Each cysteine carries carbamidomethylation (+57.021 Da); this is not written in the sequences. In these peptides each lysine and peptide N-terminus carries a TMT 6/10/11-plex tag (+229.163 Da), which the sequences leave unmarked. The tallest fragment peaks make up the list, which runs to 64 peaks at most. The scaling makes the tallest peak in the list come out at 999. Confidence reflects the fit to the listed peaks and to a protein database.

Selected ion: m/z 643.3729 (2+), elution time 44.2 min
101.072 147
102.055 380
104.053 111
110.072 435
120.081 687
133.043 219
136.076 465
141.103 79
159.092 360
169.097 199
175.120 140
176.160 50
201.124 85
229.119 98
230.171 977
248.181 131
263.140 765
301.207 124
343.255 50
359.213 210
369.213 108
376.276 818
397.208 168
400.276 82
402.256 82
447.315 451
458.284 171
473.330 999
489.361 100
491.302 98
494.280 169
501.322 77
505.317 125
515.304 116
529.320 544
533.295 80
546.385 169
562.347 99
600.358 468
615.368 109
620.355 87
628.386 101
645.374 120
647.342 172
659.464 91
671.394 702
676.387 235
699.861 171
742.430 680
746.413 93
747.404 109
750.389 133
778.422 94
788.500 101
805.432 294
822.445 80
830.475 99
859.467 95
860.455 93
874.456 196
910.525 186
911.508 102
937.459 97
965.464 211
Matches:
#1 EVAAAAPALPF, 99%
Mods: only the fixed ones; Share of listed intensity explained: 39%; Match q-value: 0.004; Protein match: N-acetylneuraminate lyase (NPL, Q9BXD5); Protein positions: 130-140; Taxon: Homo sapiens; Measured neutral mass: 1284.731 Da; Specificity: one end was not made by the enzyme
Fragment annotation:
101.072 147 ?
102.055 380 immonium E
104.053 111 ?
110.072 435 ?
120.081 687 immonium F
133.043 219 ?
136.076 465 ?
141.103 79 ?
159.092 360 ?
169.097 199 ?
175.120 140 ?
176.160 50 ?
201.124 85 ?
229.119 98 ?
230.171 977 intact tag
248.181 131 ?
263.140 765 y2
301.207 124 ?
343.255 50 ?
359.213 210 b1
369.213 108 ?
376.276 818 ?
397.208 168 ?
400.276 82 ?
402.256 82 ?
447.315 451 ?
458.284 171 b2
473.330 999 ?
489.361 100 ?
491.302 98 ?
494.280 169 ?
501.322 77 a3
505.317 125 ?
515.304 116 ?
529.320 544 b3
533.295 80 ?
546.385 169 ?
562.347 99 ?
600.358 468 b4
615.368 109 ?
620.355 87 ?
628.386 101 ?
645.374 120 ?
647.342 172 ?
659.464 91 ?
671.394 702 b5
676.387 235 ?
699.861 171 ?
742.430 680 b6
746.413 93 ?
747.404 109 ?
750.389 133 ?
778.422 94 ?
788.500 101 ?
805.432 294 ?
822.445 80 ?
830.475 99 ?
859.467 95 ?
860.455 93 ?
874.456 196 ?
910.525 186 b8
911.508 102 ?
937.459 97 ?
965.464 211 ?

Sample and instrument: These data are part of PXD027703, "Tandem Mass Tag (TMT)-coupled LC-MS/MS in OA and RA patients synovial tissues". The biological material was derived from Homo sapiens. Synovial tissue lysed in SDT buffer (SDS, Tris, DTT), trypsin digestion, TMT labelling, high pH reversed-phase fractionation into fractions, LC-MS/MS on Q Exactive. The sample: run type: fraction series; material: synovial tissue; mixed groups: rheumatoid arthritis pools and osteoarthritis pools; extract: high pH reversed-phase peptide fraction. Digestion of the proteins employed trypsin. Spectra were recorded on Q Exactive using HCD fragmentation.